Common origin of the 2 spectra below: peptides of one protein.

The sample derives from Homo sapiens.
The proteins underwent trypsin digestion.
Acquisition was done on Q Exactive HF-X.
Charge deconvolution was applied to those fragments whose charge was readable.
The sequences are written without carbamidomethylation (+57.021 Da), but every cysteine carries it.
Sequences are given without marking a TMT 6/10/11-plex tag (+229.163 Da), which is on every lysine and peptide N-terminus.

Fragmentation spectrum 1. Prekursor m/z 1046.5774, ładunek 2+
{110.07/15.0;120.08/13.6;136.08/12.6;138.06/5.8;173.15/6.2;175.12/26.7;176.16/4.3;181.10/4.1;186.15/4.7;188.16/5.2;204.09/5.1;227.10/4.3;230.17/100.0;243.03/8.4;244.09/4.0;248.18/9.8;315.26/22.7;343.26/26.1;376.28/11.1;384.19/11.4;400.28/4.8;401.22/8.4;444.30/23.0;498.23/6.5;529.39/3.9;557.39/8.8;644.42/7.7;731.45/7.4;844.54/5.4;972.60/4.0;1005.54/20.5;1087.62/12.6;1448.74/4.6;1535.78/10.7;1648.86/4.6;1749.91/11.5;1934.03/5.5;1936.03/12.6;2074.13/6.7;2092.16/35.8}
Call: ITISSLQDLTLYNPER (prob. 99%)
Matched peaks:
ion	m/z
imm Y	136.08
y1	175.12
int(PE)	227.10
cleaved tag	230.17
int(QD)	244.09
a1	315.26
b1	343.26
y3-NH3	384.19
y3	401.22
b2	444.30
y4-NH3	498.23
a3	529.39
b3	557.39
b4	644.42
b5	731.45
b6	844.54
b7	972.60
y8	1005.54
b8	1087.62
y12	1448.74
y13	1535.78
y14	1648.86
y15	1749.91
prec	2092.16

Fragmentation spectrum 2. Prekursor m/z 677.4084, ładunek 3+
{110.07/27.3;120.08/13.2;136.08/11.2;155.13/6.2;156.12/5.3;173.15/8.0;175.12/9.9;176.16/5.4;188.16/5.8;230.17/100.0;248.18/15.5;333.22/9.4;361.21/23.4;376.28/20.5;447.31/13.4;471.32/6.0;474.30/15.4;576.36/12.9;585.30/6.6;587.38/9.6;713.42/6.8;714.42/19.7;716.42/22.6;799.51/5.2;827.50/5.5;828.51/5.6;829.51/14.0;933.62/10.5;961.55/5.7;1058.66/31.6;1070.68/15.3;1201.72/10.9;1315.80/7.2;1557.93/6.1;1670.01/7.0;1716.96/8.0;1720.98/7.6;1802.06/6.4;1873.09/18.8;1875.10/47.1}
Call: MILEIMHKEAK (prob. 99%)
Matched peaks:
ion	m/z
imm H	110.07
cleaved tag	230.17
a1	333.22
b1	361.21
y1	376.28
y2	447.31
b2	474.30
y3	576.36
b3	587.38
y8-H2O²⁺	713.42
b4	716.42
b5	829.51
y4	933.62
y5	1070.68
y6	1201.72
y10	1670.01

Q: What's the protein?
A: Insulin-like growth factor 2 mRNA-binding protein 1 (IGF2BP1, Q9NZI8).

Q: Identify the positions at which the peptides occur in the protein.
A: MILEIMHKEAK (259-269), ITISSLQDLTLYNPER (310-325).

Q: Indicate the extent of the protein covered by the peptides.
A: They account for 27 of the protein's 577 residues (5%).